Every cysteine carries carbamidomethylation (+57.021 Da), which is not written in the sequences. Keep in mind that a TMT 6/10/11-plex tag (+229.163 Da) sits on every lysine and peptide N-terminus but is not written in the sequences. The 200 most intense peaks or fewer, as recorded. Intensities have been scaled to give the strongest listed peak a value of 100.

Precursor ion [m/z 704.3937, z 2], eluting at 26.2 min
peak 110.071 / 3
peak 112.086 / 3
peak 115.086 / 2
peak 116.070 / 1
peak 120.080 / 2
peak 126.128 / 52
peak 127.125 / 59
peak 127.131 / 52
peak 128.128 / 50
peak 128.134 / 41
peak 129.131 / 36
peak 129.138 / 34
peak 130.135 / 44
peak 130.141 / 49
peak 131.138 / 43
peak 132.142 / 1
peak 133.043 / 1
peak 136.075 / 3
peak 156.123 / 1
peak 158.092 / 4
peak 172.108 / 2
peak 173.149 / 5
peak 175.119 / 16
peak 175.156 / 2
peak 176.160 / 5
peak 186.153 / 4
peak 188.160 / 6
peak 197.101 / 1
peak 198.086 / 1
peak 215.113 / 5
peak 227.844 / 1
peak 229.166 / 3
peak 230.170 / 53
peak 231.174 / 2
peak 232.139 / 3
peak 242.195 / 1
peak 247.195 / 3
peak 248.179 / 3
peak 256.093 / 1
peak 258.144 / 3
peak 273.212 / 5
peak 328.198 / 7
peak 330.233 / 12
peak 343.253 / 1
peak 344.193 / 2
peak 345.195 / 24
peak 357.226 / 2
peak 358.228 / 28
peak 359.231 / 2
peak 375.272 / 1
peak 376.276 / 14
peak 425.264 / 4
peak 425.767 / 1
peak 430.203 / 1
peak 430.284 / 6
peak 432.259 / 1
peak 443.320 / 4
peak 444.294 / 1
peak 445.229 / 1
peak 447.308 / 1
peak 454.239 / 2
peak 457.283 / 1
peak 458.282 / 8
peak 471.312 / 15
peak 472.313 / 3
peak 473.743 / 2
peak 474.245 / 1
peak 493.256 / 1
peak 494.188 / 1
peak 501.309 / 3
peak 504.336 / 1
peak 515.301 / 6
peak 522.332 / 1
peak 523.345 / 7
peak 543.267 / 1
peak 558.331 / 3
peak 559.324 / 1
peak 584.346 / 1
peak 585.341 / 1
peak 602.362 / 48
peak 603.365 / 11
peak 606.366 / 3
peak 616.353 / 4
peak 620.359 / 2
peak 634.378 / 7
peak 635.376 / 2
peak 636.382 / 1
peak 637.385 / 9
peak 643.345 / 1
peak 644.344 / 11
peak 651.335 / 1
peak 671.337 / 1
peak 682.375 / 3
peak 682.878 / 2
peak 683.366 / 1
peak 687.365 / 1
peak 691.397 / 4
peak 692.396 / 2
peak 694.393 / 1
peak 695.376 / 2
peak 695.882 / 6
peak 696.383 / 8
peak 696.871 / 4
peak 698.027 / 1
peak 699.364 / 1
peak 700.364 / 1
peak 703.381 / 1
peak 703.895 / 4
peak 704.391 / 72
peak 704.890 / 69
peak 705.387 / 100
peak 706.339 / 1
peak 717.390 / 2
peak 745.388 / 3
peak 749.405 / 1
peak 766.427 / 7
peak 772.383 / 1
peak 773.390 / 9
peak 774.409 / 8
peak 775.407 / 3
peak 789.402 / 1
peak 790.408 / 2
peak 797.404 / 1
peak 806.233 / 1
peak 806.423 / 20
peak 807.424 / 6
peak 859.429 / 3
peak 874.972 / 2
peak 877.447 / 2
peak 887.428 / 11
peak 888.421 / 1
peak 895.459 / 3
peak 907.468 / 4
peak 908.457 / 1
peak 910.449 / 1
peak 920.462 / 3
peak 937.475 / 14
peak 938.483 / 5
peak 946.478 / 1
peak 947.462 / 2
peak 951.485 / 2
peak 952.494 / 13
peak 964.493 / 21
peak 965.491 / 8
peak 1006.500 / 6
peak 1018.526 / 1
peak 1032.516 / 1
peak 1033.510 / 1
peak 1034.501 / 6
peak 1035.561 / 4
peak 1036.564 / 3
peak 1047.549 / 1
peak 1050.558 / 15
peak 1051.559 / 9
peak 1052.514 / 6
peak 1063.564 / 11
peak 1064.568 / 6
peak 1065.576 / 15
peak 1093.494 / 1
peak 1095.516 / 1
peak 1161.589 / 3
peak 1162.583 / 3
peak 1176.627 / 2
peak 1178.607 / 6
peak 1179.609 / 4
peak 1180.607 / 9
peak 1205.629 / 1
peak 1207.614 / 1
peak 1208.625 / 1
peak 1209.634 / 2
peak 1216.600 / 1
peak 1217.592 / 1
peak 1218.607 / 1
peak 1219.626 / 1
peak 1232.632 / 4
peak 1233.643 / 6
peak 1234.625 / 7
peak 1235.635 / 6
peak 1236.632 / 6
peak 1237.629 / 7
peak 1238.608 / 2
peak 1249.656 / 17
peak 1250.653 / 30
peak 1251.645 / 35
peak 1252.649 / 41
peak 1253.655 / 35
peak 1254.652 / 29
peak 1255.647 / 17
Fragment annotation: 705.39 is p++ 13C2 | 704.39 is p++ | 704.89 is p++ 13C | 127.13 is reporter ion | 230.17 is intact tag | 126.13 is reporter ion | 127.13 is reporter ion | 128.13 is reporter ion | 130.14 is reporter ion | 602.36 is y_6 | 130.14 is reporter ion | 131.14 is reporter ion | 128.13 is reporter ion | 129.13 is reporter ion | 129.14 is reporter ion | 358.23 is b_1 | 964.49 is b_7 | 806.42 is b_5 | 175.12 is y_1 | 471.31 is b_2 | 1050.56 is y_10 | 937.48 is y_9 | 330.23 is a_1 | 1063.56 is b_8 | 603.37 is y_6 13C | 1051.56 is y_10 13C | 965.49 is b_7 13C | 774.41 is y_8 | 696.38 is p-NH3++ 13C | 634.38 is b_3 | 328.20 is y_3-NH3 | 807.42 is b_5 13C | 695.88 is p-NH3++ | 1064.57 is b_8 13C | 938.48 is y_9 13C | 215.11 is y_2-NH3 | 158.09 is y_1-NH3 | 691.40 is b_4 | 1035.56 is a_8 | 907.47 is b_6 | 443.32 is a_2 | 112.09 is imm(R-NH3) | 258.14 is TGV internal | 232.14 is y_2 | 501.31 is y_5 | 136.08 is imm(Y) | 775.41 is y_8 13C | 472.31 is b_2 13C | 1036.56 is a_8 13C | 635.38 is b_3 13C | 692.40 is b_4 13C | 359.23 is b_1 13C | 717.39 is y_7 | 231.17 is intact tag 13C | 947.46 is b_7-NH3 | 584.35 is y_6-H2O | 946.48 is b_7-H2O | 585.34 is y_6-NH3 | 700.36 is y_7-NH3 | 789.40 is b_5-NH3 | 636.38 is b_3 13C2 | 444.29 is y_4 | 132.14 is reporter ion 13C
Call: QLYGDTGVLGR (0.99)
Modifications: only the fixed ones
Chemical formula: C59[13C]4H103N16[15N]O19
Theoretical neutral mass: 1406.7721 Da
Error: +0.6 ppm
Explained intensity: 65%
Cleavages seen: 10 of 10
Protein: Complement component C8 gamma chain (C8G, P07360)
Position in protein: 101-111
Observed mass: 1406.773 Da
Residues whose order the peaks leave open: none

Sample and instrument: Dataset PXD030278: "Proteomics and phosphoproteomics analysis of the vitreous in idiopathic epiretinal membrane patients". Organism(s): Homo sapiens. Experimental condition: material: vitreous humor. Digestion of the proteins employed trypsin. Mass spectrometer: Orbitrap Exploris 480. Fragmentation method: HCD.